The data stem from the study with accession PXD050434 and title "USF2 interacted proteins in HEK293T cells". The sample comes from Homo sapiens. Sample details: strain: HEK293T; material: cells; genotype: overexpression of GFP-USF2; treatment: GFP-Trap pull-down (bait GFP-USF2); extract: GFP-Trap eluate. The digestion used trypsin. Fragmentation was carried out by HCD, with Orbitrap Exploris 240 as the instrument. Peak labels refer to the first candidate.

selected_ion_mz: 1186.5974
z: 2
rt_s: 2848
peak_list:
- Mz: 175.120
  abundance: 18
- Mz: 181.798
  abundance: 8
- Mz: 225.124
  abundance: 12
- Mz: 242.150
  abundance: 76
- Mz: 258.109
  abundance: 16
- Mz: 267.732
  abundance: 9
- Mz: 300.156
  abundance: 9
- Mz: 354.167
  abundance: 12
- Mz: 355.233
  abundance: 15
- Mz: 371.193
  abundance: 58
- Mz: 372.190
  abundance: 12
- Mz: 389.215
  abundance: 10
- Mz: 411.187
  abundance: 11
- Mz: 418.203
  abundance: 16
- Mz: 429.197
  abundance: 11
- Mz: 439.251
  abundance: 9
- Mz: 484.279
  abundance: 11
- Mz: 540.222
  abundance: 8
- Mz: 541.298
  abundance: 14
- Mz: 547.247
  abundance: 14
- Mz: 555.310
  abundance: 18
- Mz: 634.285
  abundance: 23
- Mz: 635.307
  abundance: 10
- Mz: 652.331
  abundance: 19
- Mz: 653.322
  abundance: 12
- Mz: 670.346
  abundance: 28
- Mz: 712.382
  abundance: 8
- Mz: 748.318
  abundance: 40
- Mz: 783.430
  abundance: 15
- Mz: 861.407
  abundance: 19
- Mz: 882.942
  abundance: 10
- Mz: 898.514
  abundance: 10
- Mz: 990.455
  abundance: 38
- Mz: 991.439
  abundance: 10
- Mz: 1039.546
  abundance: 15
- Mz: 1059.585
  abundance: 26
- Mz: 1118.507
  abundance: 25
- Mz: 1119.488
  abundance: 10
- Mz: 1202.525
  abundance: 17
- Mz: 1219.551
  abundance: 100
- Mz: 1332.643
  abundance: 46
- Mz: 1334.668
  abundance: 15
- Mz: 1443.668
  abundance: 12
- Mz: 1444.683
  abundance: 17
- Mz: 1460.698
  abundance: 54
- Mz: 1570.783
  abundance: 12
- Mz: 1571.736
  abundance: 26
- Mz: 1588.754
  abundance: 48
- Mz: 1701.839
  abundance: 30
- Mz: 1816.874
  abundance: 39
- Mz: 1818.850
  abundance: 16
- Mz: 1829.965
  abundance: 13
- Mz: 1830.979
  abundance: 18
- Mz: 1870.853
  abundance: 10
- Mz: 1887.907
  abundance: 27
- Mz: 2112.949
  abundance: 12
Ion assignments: 175.120 y1 +R, 712.382 y6, 1829.965 y16, 242.150 b2 +QI, 1332.643 b11, 1460.698 b12 +Q, 1816.874 b16, 1887.907 b17 +A, 225.124 b2-NH3, 1443.668 b12-NH3, 1444.683 b12-NH3 isotope, 1830.979 y16 isotope
Plausible peptides:
1. QIWDTAGQERFQSLGVAFYR - uncertain, 50%
2. something unlisted - uncertain, 50%
Precursor neutral mass: 2371.180 Da